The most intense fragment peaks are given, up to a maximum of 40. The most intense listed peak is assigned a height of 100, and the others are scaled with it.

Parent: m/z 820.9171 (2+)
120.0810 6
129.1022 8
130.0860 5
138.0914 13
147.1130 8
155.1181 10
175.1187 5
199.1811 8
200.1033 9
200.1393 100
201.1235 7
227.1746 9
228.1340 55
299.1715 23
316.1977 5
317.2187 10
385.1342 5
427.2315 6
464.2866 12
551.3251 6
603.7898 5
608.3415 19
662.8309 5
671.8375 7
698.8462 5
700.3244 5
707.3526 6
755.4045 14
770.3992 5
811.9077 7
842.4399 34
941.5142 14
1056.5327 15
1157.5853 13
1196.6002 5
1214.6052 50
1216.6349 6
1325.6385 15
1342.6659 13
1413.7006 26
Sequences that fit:
1. [Carbamidomethyl]-GLAQGTDVSFGSFGLK	0.65
Neutral mass: 1639.820 Da
Annotation: 200.1393 [a2], 228.1340 [b2], 1214.6052 [y12], 842.4399 [y8], 1413.7006 [y14], 299.1715 [b3], 608.3415 [y6], 1325.6385 [y13-NH3], 1056.5327 [y10], 941.5142 [y9], 755.4045 [y7], 1342.6659 [y13], 1157.5853 [y11], 464.2866 [y4], 317.2187 [y3], 200.1033 [int AQ], 129.1022 [y1-H2O], 147.1130 [y1], 811.9077 [prec-H2O^2], 671.8375 [y13^2], 427.2315 [b4], 551.3251 [y5], 120.0810 [imm(F)], 707.3526 [y14^2], 662.8309 [y13-H2O^2], 700.3244 [b7], 130.0860 [y1-NH3], 698.8462 [y14-NH3^2], 1196.6002 [y12-H2O]

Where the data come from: The sample: method: data-dependent acquisition. Digestion: trypsin. Frag. method: HCD.